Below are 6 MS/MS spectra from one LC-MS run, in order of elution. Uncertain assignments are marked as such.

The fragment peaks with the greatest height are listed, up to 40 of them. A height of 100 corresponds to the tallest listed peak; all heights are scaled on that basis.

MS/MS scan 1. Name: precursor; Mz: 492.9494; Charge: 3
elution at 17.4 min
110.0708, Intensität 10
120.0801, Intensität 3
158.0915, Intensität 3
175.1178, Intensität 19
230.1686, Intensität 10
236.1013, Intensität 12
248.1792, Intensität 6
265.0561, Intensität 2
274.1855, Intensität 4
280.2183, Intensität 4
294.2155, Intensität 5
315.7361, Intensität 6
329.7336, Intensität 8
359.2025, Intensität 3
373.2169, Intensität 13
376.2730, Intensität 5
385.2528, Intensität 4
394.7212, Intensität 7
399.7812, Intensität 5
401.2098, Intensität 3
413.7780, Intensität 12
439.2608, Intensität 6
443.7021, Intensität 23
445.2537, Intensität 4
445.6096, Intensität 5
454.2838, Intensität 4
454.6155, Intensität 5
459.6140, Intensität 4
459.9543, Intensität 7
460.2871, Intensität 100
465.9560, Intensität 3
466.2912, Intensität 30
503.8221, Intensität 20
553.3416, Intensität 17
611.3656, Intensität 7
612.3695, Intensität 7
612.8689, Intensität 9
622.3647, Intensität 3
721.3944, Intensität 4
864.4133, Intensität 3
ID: [+229.1629]-K[+229.1629]APAPT[+79.9663]PTR (prob. 95%)
Monoisotopic mass: 1475.8267 Da
Bond coverage: 5 of 8
Residues whose order the peaks leave open: P3-A4, P5-T6, P7-T8
Interpreted peaks:
460.2871  parent-H3PO4+++
503.8221  b6-H3PO4++
175.1178  y1
373.2169  y3
413.7780  b4++
230.1686  intact tag
329.7336  b2++
294.2155  b1++
721.3944  y7-H3PO4
158.0915  y1-NH3

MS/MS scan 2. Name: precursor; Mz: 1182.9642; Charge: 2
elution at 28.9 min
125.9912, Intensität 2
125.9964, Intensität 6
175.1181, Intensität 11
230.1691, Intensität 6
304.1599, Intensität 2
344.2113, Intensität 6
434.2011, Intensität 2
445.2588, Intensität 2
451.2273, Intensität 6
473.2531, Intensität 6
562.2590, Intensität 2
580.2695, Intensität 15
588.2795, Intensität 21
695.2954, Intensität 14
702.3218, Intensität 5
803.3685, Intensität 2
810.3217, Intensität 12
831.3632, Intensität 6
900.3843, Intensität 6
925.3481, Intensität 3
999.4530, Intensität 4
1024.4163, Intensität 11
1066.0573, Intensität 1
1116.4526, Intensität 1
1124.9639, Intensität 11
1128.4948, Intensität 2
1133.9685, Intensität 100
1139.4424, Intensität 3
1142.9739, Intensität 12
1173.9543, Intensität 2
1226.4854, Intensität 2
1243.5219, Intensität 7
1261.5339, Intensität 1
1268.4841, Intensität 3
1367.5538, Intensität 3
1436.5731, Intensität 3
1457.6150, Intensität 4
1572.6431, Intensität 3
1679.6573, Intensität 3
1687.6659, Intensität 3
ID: [+229.1629]-NEDNES[+79.9663]VEDVDDDEFER (prob. 99%)
Monoisotopic mass: 2363.9117 Da
Bond coverage: 16 of 16
Residues whose order the peaks leave open: none
Interpreted peaks:
1133.9685  parent-H3PO4++
588.2795  b3
580.2695  y4
695.2954  y5
810.3217  y6
175.1181  y1
1024.4163  y8
1243.5219  b9-H3PO4
900.3843  b6-H3PO4
230.1691  intact tag
831.3632  b5
344.2113  b1
473.2531  b2
451.2273  y3
702.3218  b4
999.4530  b7-H3PO4
1457.6150  b11-H3PO4
1679.6573  y14-H3PO4
1139.4424  y9
925.3481  y7
1572.6431  b12-H3PO4
1268.4841  y10
1436.5731  y12-H3PO4
1687.6659  b13-H3PO4
1367.5538  y11
1128.4948  b8-H3PO4
803.3685  a5
445.2588  a2
562.2590  y4-H2O
434.2011  y3-NH3
1173.9543  parent-H2O++
304.1599  y2

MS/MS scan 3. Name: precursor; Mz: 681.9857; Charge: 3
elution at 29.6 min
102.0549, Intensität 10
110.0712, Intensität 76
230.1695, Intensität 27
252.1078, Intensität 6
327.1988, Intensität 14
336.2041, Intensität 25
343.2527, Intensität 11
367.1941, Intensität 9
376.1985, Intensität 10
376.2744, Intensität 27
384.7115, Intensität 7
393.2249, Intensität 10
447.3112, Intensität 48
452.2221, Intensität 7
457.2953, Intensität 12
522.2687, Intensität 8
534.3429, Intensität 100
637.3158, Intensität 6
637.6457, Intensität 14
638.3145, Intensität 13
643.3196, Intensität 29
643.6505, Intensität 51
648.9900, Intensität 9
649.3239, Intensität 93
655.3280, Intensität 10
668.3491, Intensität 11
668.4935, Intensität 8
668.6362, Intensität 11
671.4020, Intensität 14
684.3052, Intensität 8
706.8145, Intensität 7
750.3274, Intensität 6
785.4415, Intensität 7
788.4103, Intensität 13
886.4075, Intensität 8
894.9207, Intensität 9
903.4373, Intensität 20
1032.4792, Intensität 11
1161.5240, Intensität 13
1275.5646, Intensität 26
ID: [+229.1629]-LNFS[+79.9663]DDEENHSAK[+229.1629] (prob. 99%)
Monoisotopic mass: 2042.9352 Da
Bond coverage: 8 of 12
Residues whose order the peaks leave open: F3-D6
Interpreted peaks:
534.3429  y3
649.3239  parent-H3PO4+++
110.0712  Imm-H
447.3112  y2
230.1695  intact tag
376.2744  y1
1275.5646  b9-H3PO4
336.2041  y4++
903.4373  b6-H3PO4
327.1988  y4-H2O++
671.4020  y4
1161.5240  b8-H3PO4
788.4103  b5-H3PO4
457.2953  b2
343.2527  b1
1032.4792  b7-H3PO4
102.0549  Imm-E
393.2249  y5++
522.2687  y7++
785.4415  y5
706.8145  b10-H3PO4++
384.7115  y5-NH3++
252.1078  int NH
750.3274  b11-H3PO4++

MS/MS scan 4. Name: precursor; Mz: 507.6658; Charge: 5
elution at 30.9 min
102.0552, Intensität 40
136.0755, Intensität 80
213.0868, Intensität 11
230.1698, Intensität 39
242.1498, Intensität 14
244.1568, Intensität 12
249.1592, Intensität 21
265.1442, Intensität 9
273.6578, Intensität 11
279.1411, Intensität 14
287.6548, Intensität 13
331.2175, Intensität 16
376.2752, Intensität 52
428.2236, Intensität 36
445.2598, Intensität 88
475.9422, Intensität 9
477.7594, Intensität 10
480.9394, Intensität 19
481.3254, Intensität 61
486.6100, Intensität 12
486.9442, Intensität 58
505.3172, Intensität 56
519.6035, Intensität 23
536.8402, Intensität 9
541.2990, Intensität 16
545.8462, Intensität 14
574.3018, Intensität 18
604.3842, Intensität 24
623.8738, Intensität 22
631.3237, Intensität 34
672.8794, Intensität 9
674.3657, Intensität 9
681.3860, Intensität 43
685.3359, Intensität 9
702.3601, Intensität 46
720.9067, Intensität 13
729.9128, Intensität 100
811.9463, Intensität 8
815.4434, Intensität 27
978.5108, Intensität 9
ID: [+229.1629]-TNEGALYPDS[+79.9663]SEK[+229.1629]VEK[+229.1629] (prob. 60%); [+229.1629]-TNEGALYPDSS[+79.9663]EK[+229.1629]VEK[+229.1629] (prob. 40%)
The peaks do not settle the modification site.
Interpreted peaks, assuming the first:
729.9128  y9-H3PO4++
445.2598  b2
136.0755  Imm-Y
481.3254  y4++
505.3172  y2
376.2752  y1
702.3601  b5
681.3860  y8-H3PO4++
102.0552  Imm-E
230.1698  intact tag
631.3237  b4
815.4434  b6
604.3842  y3
519.6035  y9+++
623.8738  y7-H3PO4++
574.3018  b3
331.2175  b1
545.8462  y5++
242.1498  int GAL
244.1568  y2-H2O++
213.0868  int PD
674.3657  a5
685.3359  b5-NH3
536.8402  y5-H2O++
978.5108  b7

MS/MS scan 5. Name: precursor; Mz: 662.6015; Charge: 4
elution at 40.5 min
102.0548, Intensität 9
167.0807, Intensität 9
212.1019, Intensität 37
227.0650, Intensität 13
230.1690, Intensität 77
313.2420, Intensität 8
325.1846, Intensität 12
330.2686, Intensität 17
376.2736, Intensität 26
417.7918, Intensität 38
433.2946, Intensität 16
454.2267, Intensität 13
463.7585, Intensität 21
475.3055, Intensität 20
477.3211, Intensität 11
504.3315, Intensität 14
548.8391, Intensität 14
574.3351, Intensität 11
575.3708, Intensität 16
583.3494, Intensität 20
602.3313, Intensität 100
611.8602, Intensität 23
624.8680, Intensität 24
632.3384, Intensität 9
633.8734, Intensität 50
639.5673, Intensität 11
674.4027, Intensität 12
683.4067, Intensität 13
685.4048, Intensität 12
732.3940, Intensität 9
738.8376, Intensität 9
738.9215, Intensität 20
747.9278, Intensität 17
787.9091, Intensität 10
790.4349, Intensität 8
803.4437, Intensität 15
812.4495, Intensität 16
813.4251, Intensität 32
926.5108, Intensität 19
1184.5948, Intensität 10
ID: [+42.0106]-SDK[+229.1629]PNLEEVTS[+79.9663]FDK[+229.1629]TK[+229.1629] (prob. 99%)
Monoisotopic mass: 2646.3762 Da
Bond coverage: 10 of 15
Residues whose order the peaks leave open: S1-K3, P4-N5, V9-T10
Interpreted peaks:
602.3313  b3
230.1690  intact tag
633.8734  y7-H3PO4++
417.7918  y3++
212.1019  int PN
813.4251  b5
376.2736  y1
463.7585  b6++
475.3055  y4++
583.3494  y6-H3PO4++
926.5108  b6
747.9278  y9-H3PO4++
812.4495  y10-H3PO4++
548.8391  y5++
454.2267  int PNLE
683.4067  y8-H3PO4++
227.0650  b2-H2O
325.1846  int PNL
477.3211  y2
574.3351  a3
1184.5948  b8
787.9091  y9-H2O++
732.3940  y8++
102.0548  a1
632.3384  y6++

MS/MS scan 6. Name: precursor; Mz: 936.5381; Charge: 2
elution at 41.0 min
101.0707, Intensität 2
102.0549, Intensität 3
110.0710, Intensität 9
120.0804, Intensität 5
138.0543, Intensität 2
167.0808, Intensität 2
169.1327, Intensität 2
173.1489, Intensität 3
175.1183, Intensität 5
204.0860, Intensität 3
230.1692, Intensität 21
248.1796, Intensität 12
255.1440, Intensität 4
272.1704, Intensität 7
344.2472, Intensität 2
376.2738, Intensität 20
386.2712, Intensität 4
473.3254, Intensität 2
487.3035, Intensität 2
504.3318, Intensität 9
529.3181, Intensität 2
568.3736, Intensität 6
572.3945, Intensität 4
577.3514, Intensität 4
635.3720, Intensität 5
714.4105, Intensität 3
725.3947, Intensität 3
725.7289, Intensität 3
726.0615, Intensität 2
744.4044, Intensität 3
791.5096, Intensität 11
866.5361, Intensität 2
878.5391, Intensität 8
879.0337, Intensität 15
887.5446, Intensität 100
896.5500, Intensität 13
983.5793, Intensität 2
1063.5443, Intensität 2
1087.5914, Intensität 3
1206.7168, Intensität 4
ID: [+229.1629]-RLS[+79.9663]SQTVPPLVIPR (prob. 90%)
Monoisotopic mass: 1871.0597 Da
Bond coverage: 6 of 13
Residues whose order the peaks leave open: L2-S3, S4-V7, P8-V11
Interpreted peaks:
887.5446  parent-H3PO4++
230.1692  intact tag
791.5096  y7
272.1704  y2
568.3736  b3-H3PO4
175.1183  y1
386.2712  b1
255.1440  y2-NH3
1206.7168  y11
744.4044  b11++
983.5793  b7-H3PO4
1063.5443  b7-H2O
101.0707  Imm-Q

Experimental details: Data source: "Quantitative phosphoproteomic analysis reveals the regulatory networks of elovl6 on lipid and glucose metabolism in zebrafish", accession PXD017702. Source organism: Danio rerio. The study asks how loss of the fatty acid elongase elovl6 rewires lipid and glucose metabolism in zebrafish liver. Livers of wild-type and elovl6 knockout fish (three fish pooled per sample, three samples per genotype) were analysed by transcriptomics, TMT proteomics and TMT phosphoproteomics. These runs are high-pH fractions of one TMT-labelled, phosphopeptide-enriched pool holding both genotypes. Liver lysis in 8 M urea, trypsin digestion, TMT labelling and pooling, high-pH reverse-phase fractionation into 6 fractions, IMAC phosphopeptide enrichment; nanoLC (EASY-nLC 1000) Q Exactive Plus DDA, HCD. Protein cleavage by trypsin. Instrument: Q Exactive Plus, HCD.